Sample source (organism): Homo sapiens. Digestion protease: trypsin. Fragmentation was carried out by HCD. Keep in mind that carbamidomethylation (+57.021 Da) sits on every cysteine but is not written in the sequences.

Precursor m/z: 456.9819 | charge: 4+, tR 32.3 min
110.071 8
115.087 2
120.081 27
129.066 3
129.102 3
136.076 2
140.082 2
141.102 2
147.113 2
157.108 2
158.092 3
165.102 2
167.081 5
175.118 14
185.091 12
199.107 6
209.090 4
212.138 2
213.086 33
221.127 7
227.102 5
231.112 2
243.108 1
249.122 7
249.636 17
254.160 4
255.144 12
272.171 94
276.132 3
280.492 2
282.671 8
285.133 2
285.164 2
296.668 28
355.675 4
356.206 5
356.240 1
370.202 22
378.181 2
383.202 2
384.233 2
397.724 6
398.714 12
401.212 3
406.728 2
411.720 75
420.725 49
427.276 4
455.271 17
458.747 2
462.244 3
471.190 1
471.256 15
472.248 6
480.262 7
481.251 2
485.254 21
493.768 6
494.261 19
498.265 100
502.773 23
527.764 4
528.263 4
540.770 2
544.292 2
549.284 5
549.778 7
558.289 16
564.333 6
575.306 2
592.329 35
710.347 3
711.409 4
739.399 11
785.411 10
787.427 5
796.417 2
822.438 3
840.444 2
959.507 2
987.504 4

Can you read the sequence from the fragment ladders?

A neutral mass of 1823.898 Da follows from the precursor at m/z 456.9819 with charge 4+.

With water plus a proton (19.018) as the starting point, the y ladder from the C-terminus reads:
y1 175.118: +156.100 = R
y2 272.171: +97.053 = P
y3 401.212: +129.041 = E
y4 498.265: +97.053 = P
y6 710.347: +212.082 = a gap that may be D + P (this step gives no order)
What remains between the final y ion and the whole peptide (MH+)? 1114.56 = residues not identified by this step

The b ions, taken from the N-terminus, build up from a proton (1.007):
b2 285.164: +284.157 = a gap that may be Q + R (this step gives no order)
b3 384.233: +99.069 = V
b4 455.271: +71.038 = A
b5 592.329: +137.058 = H
b6 739.399: +147.070 = F
b7 840.444: +101.045 = T
b8 987.504: +147.060 = F

b 987.504 plus y 710.347 differs from the neutral mass plus two protons by 128.06 = Q

Reading, N- to C-terminus: [284.157]VAHFTFQ[212.082]PEPR (unresolved stretches are given as masses).

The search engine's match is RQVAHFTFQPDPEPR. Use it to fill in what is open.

RQ accounts for the 284.157 gap (calc. 284.160).
PD accounts for the 212.082 gap (calc. 212.080).
Whole peptide: calculated 1823.907 Da, measured 1823.898.

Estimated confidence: near certain, 99%
Peak identities: 175.12 = y1 +R | 272.17 = y2 +P | 401.21 = y3 +E | 498.27 = y4 +P | 249.64 = y4++ | 710.35 = y6 +PD | 355.68 = y6++ | 285.16 = b2 +RQ | 384.23 = b3 +V | 455.27 = b4 +A | 592.33 = b5 +H | 296.67 = b5++ | 739.40 = b6 +F | 370.20 = b6++ | 840.44 = b7 +T | 420.73 = b7++ | 987.50 = b8 +F | 494.26 = b8++ | 558.29 = b9++ +Q | 157.11 = y1-H2O | 158.09 = y1-NH3 | 254.16 = y2-H2O | 255.14 = y2-NH3 | 383.20 = y3-H2O | 575.31 = b5-NH3 | 822.44 = b7-H2O | 411.72 = b7-H2O++ | 485.25 = b8-H2O++ | 549.28 = b9-H2O++ | 549.78 = b9-NH3++ | 356.24 = a3 | 427.28 = a4 | 564.33 = a5 | 185.09 = int. PD-CO | 199.11 = int. PE-CO | 209.09 = int. PE-H2O | 213.09 = int. PD | 221.13 = int. FT-CO | 227.10 = int. PE | 231.11 = int. FT-H2O | 249.12 = int. FT | 276.13 = int. FQ | 285.13 = int. HF | 110.07 = imm. H | 120.08 = imm. F